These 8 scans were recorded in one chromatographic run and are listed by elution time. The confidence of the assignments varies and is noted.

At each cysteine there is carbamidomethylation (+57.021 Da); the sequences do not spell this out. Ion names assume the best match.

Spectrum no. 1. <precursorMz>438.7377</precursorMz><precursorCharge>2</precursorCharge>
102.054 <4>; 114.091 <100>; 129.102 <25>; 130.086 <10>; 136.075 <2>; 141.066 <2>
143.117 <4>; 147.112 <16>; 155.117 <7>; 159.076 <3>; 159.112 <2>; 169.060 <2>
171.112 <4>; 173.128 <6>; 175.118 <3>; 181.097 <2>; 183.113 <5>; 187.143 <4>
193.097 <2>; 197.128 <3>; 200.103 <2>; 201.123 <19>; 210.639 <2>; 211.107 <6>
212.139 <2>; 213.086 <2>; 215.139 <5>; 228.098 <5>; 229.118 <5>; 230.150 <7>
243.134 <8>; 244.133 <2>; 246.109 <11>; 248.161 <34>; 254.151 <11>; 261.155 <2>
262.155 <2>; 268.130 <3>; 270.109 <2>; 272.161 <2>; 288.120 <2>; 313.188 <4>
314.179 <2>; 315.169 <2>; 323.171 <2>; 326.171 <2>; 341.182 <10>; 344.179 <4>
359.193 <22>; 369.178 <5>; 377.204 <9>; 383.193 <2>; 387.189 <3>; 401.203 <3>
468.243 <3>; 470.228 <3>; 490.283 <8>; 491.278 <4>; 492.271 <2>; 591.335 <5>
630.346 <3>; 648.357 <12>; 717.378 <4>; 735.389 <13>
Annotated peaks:
| m/z | ion |
|---|---|
| 147.11 | y1 +K |
| 248.16 | y2 +T |
| 377.20 | y3 +E |
| 490.28 | y4 +L |
| 591.34 | y5 +T |
| 648.36 | y6 +G |
| 735.39 | y7 +S |
| 229.12 | b2 +[Acetyl]-VS |
| 387.19 | b4 +GT |
| 129.10 | y1-H2O |
| 130.09 | y1-NH3 |
| 230.15 | y2-H2O |
| 359.19 | y3-H2O |
| 630.35 | y6-H2O |
| 717.38 | y7-H2O |
| 211.11 | b2-H2O |
| 268.13 | b3-H2O |
| 369.18 | b4-H2O |
| 114.09 | a1 |
| 201.12 | a2 |
| 141.07 | internal GT-H2O |
| 159.08 | internal GT |
| 187.14 | internal TL-CO |
| 197.13 | internal TL-H2O |
| 215.14 | internal TL |
| 228.10 | internal SGT-H2O |
| 243.13 | internal LE |
| 246.11 | internal SGT |
| 254.15 | internal GTL-H2O |
| 272.16 | internal GTL |
| 401.20 | internal GTLE |
| 102.05 | immonium E |
ID: [Acetyl]-VSGTLETK
How sure: good
Modified residues: acetylation on the N-terminus
Intensity explained: 79%
Cleavages seen: 7 of 7
Organism: Mus musculus
Order taken from the database: none

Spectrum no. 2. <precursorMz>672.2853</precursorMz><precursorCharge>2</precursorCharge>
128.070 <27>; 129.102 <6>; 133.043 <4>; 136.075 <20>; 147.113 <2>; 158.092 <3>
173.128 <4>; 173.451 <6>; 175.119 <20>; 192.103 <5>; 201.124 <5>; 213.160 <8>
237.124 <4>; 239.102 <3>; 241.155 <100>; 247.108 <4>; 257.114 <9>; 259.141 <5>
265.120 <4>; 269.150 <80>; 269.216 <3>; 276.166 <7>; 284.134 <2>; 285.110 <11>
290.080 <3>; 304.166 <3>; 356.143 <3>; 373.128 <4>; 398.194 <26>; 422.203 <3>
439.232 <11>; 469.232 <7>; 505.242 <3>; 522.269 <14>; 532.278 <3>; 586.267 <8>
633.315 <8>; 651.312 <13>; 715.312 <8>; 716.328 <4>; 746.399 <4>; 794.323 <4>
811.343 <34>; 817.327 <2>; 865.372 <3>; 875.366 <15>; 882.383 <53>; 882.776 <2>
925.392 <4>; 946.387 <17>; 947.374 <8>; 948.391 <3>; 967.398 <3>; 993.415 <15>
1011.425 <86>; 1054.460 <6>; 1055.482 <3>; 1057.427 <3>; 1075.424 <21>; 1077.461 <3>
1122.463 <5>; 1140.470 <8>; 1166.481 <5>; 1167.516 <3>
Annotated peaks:
| m/z | ion |
|---|---|
| 175.12 | y1 +R |
| 276.17 | y2 +T |
| 439.23 | y3 +Y |
| 586.27 | y4 +M[Oxidation] |
| 715.31 | y5 +E |
| 946.39 | y7 +AC |
| 1075.42 | y8 +E |
| 269.15 | b2 +[Delta:H(2)C(2)]-IE |
| 398.19 | b3 +E |
| 469.23 | b4 +A |
| 158.09 | y1-NH3 |
| 259.14 | y2-NH3 |
| 422.20 | y3-NH3 |
| 522.27 | y4-CH4SO |
| 651.31 | y5-CH4SO |
| 811.34 | y6-CH4SO |
| 882.38 | y7-CH4SO |
| 1011.43 | y8-CH4SO |
| 1140.47 | y9-CH4SO |
| 241.16 | a2 |
| 237.12 | internal YT-CO |
| 247.11 | internal YT-H2O |
| 265.12 | internal YT |
| 290.08 | internal CE |
| 133.04 | immonium C(cam) |
| 136.08 | immonium Y |
ID: [Delta:H(2)C(2)]-IEEACEM[Oxidation]YTR
How sure: good
Modified residues: an acetaldehyde adduct on the N-terminus and oxidation on M7
Intensity explained: 73%
Cleavages seen: 8 of 9
Organism: Mus musculus
Order taken from the database: I1-E2

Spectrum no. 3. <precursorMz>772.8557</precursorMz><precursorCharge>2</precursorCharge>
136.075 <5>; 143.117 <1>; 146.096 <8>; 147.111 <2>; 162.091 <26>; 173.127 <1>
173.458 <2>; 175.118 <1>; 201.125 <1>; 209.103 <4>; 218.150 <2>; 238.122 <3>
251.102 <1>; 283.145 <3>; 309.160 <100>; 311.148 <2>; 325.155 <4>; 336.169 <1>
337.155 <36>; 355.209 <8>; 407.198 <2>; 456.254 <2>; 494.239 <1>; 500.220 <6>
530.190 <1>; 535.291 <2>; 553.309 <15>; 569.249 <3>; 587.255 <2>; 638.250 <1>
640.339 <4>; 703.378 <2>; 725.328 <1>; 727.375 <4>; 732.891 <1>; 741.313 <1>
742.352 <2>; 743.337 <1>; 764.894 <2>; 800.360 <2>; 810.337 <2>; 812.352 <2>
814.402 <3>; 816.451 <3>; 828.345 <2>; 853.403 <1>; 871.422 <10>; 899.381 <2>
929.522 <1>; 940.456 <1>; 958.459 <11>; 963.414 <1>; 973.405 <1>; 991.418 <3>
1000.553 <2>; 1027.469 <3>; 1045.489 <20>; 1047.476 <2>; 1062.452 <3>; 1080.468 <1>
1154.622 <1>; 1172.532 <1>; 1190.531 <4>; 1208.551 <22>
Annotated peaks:
| m/z | ion |
|---|---|
| 147.11 | y1 +K |
| 218.15 | y2 +A |
| 355.21 | y3 +H |
| 456.25 | y4 +T |
| 553.31 | y5 +P |
| 640.34 | y6 +S |
| 727.38 | y7 +S |
| 814.40 | y8 +S |
| 871.42 | y9 +G |
| 958.46 | y10 +S |
| 1045.49 | y11 +S |
| 1208.55 | y12 +Y |
| 337.16 | b2 +[Delta:H(2)C(2)]-FY |
| 500.22 | b3 +Y |
| 587.26 | b4 +S |
| 201.13 | y2-NH3 |
| 535.29 | y5-H2O |
| 853.40 | y9-H2O |
| 940.46 | y10-H2O |
| 1027.47 | y11-H2O |
| 1190.53 | y12-H2O |
| 569.25 | b4-H2O |
| 146.10 | a1 |
| 309.16 | a2 |
| 209.10 | internal HA |
| 251.10 | internal YS |
| 336.17 | internal PTH |
| 136.08 | immonium Y |
ID: [Delta:H(2)C(2)]-FYYSSGSSSPTHAK
How sure: fair

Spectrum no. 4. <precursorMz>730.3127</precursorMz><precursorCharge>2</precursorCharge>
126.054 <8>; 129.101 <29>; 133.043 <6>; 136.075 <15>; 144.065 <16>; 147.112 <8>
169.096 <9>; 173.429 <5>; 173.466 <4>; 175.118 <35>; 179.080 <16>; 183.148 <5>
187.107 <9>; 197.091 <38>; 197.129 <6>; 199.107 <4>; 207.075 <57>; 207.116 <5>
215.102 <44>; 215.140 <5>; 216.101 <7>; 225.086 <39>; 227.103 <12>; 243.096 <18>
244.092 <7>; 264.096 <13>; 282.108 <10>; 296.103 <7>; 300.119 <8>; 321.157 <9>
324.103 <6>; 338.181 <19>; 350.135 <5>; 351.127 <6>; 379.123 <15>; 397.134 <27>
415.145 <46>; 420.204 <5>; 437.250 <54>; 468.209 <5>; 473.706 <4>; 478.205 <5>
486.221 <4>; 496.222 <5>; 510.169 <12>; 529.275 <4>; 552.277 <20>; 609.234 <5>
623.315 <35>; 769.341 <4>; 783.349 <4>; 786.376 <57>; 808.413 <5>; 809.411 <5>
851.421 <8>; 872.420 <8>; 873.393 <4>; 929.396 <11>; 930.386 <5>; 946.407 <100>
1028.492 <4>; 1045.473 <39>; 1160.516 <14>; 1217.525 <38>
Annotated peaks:
| m/z | ion |
|---|---|
| 175.12 | y1 +R |
| 338.18 | y2 +Y |
| 437.25 | y3 +V |
| 552.28 | y4 +D |
| 623.32 | y5 +A |
| 786.38 | y6 +Y |
| 946.41 | y7 +C |
| 473.71 | y7++ |
| 1045.47 | y8 +V |
| 1217.53 | y10 +GD |
| 243.10 | b2 +[Acetyl]-EA |
| 300.12 | b3 +G |
| 415.15 | b4 +D |
| 321.16 | y2-NH3 |
| 225.09 | b2-H2O |
| 282.11 | b3-H2O |
| 397.13 | b4-H2O |
| 144.07 | a1 |
| 215.10 | a2 |
| 244.09 | internal AGD |
| 324.10 | internal CY |
| 350.14 | internal YAD |
| 133.04 | immonium C(cam) |
| 136.08 | immonium Y |
ID: [Acetyl]-EAGDVCYADVYR
How sure: tentative

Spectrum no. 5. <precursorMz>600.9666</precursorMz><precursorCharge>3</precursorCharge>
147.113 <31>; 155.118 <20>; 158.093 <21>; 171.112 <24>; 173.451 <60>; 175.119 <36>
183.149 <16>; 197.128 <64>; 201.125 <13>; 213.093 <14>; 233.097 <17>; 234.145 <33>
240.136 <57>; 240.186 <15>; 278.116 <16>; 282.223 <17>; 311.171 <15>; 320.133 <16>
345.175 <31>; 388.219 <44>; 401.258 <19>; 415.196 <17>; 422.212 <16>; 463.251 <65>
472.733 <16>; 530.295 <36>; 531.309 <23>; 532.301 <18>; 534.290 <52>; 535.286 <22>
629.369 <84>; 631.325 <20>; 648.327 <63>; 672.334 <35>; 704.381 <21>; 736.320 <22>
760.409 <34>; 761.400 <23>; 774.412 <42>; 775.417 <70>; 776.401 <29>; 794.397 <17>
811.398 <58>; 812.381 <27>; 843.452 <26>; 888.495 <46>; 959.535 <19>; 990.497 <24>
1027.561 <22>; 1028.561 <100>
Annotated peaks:
| m/z | ion |
|---|---|
| 147.11 | y1 +K |
| 234.15 | y2 +S |
| 463.25 | y4 +TQ |
| 534.29 | y5 +A |
| 648.33 | y6 +N |
| 811.40 | y7 +Y |
| 155.12 | b1 +[Delta:H(2)C(2)]-K |
| 401.26 | b3 +FV |
| 530.30 | b4 +E |
| 629.37 | b5 +V |
| 760.41 | b6 +M |
| 990.50 | b8 +TE |
| 345.18 | y3-NH3 |
| 843.45 | b7-H2O |
| 415.20 | internal NATQ |
ID: [Delta:H(2)C(2)]-KFVEVMTEYNATQSK
How sure: good
Modified residues: an acetaldehyde adduct on the N-terminus
Intensity explained: 36%
Cleavages seen: 11 of 14
Organism: Mus musculus
Order taken from the database: F2-V3, T7-E8, T12-Q13

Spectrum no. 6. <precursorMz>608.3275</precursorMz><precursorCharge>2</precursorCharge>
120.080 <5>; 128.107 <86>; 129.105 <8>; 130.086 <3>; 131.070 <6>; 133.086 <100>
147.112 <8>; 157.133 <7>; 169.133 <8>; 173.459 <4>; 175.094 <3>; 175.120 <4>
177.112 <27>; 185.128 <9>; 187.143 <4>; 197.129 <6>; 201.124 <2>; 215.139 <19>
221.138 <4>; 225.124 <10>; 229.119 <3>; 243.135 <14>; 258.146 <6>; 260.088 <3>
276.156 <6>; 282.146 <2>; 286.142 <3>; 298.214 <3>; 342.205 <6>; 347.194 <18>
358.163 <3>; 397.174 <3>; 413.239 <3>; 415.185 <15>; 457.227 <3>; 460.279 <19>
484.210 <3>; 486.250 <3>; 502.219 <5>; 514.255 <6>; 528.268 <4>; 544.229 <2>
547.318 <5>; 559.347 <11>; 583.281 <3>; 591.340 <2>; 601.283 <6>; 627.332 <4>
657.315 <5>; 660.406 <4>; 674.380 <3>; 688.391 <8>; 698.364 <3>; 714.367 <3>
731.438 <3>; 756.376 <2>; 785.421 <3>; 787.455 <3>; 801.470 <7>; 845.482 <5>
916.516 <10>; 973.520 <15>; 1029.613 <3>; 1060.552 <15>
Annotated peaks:
| m/z | ion |
|---|---|
| 147.11 | y1 +K |
| 276.16 | y2 +E |
| 347.19 | y3 +A |
| 460.28 | y4 +L |
| 559.35 | y5 +V |
| 688.39 | y6 +E |
| 801.47 | y7 +L |
| 973.52 | y9 +GD |
| 1060.55 | y10 +S |
| 243.14 | b2 +[Acetyl]-IS |
| 415.19 | b4 +GD |
| 528.27 | b5 +L |
| 657.32 | b6 +E |
| 756.38 | b7 +V |
| 130.09 | y1-NH3 |
| 258.15 | y2-H2O |
| 225.12 | b2-H2O |
| 282.15 | b3-H2O |
| 397.17 | b4-H2O |
| 128.11 | a1 |
| 215.14 | a2 |
| 157.13 | internal LA-CO |
| 185.13 | internal LA |
| 201.12 | internal DL-CO |
| 229.12 | internal DL |
| 260.09 | internal SGD |
| 286.14 | internal GDL |
| 342.21 | internal LEV |
| 358.16 | internal DLE |
| 413.24 | internal EVLA |
| 457.23 | internal DLEV |
ID: [Acetyl]-ISGDLEVLAEK
How sure: good
Modified residues: acetylation on the N-terminus
Intensity explained: 55%
Cleavages seen: 9 of 10
Order taken from the database: G3-D4

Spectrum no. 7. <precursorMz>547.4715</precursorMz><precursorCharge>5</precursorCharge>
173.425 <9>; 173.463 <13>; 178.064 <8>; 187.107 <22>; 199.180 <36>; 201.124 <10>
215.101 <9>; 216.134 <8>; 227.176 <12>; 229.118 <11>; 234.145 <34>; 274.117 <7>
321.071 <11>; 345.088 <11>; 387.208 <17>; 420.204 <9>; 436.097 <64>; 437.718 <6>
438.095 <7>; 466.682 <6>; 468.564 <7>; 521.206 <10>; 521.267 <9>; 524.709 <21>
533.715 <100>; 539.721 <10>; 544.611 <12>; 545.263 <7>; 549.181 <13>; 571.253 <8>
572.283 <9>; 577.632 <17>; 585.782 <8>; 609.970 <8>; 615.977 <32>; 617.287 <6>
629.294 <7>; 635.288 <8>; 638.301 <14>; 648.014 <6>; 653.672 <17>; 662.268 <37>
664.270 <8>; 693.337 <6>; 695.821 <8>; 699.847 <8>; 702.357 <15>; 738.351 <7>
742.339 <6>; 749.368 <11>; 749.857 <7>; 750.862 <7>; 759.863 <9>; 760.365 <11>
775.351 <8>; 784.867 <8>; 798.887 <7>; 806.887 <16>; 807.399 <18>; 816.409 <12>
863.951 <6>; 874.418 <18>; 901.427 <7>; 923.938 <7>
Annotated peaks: nothing assigned
ID: unknown

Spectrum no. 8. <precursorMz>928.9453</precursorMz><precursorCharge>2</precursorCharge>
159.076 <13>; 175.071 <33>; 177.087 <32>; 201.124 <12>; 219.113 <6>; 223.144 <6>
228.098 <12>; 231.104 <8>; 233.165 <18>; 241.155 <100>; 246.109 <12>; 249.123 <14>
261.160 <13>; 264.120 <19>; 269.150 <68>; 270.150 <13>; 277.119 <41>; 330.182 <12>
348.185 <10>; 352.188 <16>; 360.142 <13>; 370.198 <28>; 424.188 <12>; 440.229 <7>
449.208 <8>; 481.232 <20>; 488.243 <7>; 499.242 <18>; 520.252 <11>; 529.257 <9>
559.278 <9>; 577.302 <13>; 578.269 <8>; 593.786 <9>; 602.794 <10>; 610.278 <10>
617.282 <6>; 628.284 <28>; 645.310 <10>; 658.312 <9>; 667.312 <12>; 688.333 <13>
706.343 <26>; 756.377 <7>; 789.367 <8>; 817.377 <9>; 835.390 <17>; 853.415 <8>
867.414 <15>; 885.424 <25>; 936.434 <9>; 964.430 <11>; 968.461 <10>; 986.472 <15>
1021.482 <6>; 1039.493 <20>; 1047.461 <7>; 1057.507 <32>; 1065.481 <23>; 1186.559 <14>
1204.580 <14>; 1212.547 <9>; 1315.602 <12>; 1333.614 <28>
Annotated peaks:
| m/z | ion |
|---|---|
| 177.09 | y2 +SA |
| 264.12 | y3 +S |
| 269.15 | b2 +[Delta:H(2)C(2)]-EL |
| 370.20 | b3 +T |
| 499.24 | b4 +E |
| 628.28 | b5 +E |
| 756.38 | b6 +K |
| 885.42 | b7 +E |
| 986.47 | b8 +T |
| 1057.51 | b9 +A |
| 529.26 | b9++ |
| 1204.58 | b10 +F |
| 602.79 | b10++ |
| 1333.61 | b11 +E |
| 667.31 | b11++ |
| 159.08 | y2-H2O |
| 246.11 | y3-H2O |
| 853.42 | y8-H2O |
| 352.19 | b3-H2O |
| 481.23 | b4-H2O |
| 610.28 | b5-H2O |
| 867.41 | b7-H2O |
| 968.46 | b8-H2O |
| 1039.49 | b9-H2O |
| 520.25 | b9-H2O++ |
| 1186.56 | b10-H2O |
| 593.79 | b10-H2O++ |
| 1315.60 | b11-H2O |
| 658.31 | b11-H2O++ |
| 241.16 | a2 |
| 175.07 | internal SS |
| 201.12 | internal LS |
| 219.11 | internal AF |
| 233.17 | internal FL-CO |
| 249.12 | internal FE-CO |
| 261.16 | internal FL |
| 277.12 | internal FE |
| 360.14 | internal TEE |
| 424.19 | internal FEF |
| 449.21 | internal ETAF |
ID: [Delta:H(2)C(2)]-ELTEEKETAFEFLSSA
How sure: good
Modified residues: an acetaldehyde adduct on the N-terminus
Intensity explained: 76%
Cleavages seen: 12 of 15
Organism: Mus musculus
Order taken from the database: E1-L2, F12-L13, S15-A16

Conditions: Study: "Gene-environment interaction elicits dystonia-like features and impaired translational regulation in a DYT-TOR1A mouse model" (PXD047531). The biological material was derived from Mus musculus. Recorded for this sample: material: cerebral cortex; treatment: naive (no nerve injury); fraction: 5. Digestion: trypsin. Instrument: Orbitrap Fusion, HCD.